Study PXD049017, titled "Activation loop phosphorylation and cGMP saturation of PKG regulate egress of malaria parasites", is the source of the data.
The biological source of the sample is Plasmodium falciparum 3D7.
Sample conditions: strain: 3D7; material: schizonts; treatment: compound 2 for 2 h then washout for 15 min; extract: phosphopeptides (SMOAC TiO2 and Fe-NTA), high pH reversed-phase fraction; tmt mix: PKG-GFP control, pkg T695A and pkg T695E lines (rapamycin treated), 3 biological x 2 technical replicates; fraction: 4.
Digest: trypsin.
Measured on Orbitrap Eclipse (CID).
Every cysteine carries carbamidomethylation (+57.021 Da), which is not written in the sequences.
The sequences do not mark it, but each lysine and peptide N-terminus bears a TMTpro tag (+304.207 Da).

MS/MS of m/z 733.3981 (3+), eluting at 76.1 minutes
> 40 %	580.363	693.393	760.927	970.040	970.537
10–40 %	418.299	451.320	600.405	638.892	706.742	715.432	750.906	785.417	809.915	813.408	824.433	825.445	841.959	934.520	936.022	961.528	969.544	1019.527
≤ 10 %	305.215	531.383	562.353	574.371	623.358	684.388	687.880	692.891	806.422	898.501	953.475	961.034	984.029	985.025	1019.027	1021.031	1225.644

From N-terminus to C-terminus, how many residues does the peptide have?
Peptide length = 10 residues.

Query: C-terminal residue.
Residue: lysine (K).

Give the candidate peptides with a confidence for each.
LLS[Phospho]DKEEDEK
Chance of being right: 0.99
Also possible: n/a

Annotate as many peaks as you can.
cleaved tag: 305.215
b1: 418.299
y1: 451.320
b2: 531.383
y2-18: 562.353
b5-98(2+): 574.371
y2: 580.363
b3-98: 600.405
b5(2+): 623.358
b6-98(2+): 638.892
y6-18(2+): 684.388
b6(2+): 687.880
y6(2+): 693.393
b4-98: 715.432
y7(2+): 750.906
b8-98(2+): 760.927
y8-98(2+): 785.417
y4-18: 806.422
b8(2+): 809.915
b4: 813.408
y4: 824.433
b9-98(2+): 825.445
y9-98(2+): 841.959
y5: 953.475

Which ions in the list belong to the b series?
b1, b2, b4, b5, b6 and b8.